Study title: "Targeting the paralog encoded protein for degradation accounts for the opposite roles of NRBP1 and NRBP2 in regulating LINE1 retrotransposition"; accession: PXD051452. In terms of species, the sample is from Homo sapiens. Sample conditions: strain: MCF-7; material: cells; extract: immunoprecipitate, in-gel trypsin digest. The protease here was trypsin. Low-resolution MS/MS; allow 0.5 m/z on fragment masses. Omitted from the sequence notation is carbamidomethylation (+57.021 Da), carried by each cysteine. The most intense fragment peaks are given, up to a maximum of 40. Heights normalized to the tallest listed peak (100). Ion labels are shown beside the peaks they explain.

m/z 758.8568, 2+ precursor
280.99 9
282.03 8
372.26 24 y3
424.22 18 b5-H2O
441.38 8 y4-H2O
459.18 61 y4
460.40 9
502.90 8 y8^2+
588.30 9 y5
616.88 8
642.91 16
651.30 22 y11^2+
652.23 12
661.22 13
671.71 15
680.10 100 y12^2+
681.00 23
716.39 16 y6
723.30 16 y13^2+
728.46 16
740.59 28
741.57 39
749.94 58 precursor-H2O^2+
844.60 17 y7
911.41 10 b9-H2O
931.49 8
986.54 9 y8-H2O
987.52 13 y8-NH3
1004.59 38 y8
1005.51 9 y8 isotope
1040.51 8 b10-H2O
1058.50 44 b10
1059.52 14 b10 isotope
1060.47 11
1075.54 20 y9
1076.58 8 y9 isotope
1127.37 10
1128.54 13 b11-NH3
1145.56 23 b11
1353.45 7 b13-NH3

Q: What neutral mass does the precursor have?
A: 1515.699 Da, from (m/z − 1.00728) × 2.

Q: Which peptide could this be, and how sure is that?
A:
* ASGPEACKQESPQK (very strong, 99%)